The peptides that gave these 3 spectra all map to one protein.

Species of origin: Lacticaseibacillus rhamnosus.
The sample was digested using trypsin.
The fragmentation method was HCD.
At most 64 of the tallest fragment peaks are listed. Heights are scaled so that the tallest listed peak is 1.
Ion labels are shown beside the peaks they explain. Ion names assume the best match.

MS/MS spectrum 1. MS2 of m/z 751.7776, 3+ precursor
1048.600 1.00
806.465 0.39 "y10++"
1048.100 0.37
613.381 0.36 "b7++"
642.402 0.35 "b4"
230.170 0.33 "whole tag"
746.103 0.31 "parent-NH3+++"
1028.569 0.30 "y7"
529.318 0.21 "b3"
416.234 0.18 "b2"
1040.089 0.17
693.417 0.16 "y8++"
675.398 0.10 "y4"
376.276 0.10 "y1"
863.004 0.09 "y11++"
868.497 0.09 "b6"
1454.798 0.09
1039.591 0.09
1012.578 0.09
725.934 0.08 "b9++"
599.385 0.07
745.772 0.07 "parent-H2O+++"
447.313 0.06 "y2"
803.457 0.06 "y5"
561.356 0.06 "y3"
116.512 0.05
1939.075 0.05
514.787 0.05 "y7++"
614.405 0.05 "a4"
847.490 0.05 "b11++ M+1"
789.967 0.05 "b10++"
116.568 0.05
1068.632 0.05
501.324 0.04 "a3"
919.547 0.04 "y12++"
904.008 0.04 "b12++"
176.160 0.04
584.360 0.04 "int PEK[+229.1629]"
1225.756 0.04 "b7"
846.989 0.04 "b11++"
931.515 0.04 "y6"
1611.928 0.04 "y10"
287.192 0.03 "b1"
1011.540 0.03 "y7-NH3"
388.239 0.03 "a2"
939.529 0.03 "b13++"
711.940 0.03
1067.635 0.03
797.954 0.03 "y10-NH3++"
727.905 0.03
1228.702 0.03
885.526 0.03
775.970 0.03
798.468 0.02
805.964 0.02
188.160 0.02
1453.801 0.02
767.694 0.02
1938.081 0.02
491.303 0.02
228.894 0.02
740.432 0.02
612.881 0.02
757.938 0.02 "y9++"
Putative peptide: [+229.1629]-GEILPEK[+229.1629]PQQNNAK[+229.1629]
Probability correct: 99%
Other candidates: none

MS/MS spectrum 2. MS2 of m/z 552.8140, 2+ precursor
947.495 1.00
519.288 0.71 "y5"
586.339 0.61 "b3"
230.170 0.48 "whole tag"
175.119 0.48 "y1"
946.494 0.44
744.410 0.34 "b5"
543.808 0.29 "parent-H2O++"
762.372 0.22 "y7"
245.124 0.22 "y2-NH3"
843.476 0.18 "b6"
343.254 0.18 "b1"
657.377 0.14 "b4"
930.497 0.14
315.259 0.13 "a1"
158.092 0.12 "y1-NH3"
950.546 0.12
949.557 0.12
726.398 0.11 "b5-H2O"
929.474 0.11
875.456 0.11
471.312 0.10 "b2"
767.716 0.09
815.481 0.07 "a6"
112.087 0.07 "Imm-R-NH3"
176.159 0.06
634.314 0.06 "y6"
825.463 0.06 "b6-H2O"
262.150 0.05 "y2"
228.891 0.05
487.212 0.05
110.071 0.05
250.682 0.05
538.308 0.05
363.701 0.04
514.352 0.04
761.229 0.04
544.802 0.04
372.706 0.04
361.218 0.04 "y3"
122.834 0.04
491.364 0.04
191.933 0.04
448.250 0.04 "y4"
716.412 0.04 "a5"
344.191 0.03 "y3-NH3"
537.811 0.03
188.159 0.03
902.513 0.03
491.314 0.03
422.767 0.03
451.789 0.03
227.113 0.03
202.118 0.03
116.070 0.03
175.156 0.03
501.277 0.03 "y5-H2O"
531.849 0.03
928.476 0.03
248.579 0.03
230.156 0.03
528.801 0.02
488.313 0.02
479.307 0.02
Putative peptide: [+229.1629]-LQDASVSR
Probability correct: 99%
Other candidates: none

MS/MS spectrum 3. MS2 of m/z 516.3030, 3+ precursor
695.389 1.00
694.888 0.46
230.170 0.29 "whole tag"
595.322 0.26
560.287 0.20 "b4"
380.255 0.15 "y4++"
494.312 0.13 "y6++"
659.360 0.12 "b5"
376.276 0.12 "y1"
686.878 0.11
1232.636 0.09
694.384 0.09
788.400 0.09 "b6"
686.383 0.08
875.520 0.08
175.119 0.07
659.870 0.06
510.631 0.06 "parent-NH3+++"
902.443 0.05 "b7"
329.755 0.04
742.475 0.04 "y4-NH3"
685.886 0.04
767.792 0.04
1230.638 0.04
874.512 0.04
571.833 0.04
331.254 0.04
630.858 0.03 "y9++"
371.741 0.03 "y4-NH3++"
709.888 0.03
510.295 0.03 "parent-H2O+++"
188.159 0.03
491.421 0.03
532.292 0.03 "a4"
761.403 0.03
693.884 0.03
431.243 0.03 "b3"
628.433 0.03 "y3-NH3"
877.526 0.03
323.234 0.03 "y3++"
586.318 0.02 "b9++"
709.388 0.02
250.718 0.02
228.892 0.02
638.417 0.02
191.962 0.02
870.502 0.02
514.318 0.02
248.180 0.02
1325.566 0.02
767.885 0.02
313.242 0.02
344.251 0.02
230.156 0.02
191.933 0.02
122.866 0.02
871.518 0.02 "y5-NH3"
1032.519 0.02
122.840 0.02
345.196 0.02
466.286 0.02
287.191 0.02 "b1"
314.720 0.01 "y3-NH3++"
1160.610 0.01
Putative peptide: [+229.1629]-GGSEVENLRK[+229.1629]
Probability correct: 99%
Other candidates: none

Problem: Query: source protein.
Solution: Small ribosomal subunit protein uS3 (rpsC, A0A0E3CPD9).

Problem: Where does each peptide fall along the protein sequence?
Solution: LQDASVSR (46-53), GGSEVENLRK (79-88), GEILPEKPQQNNAK (204-217).

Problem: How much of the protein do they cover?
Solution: The coverage comes to 32 of 220 residues, or 15%.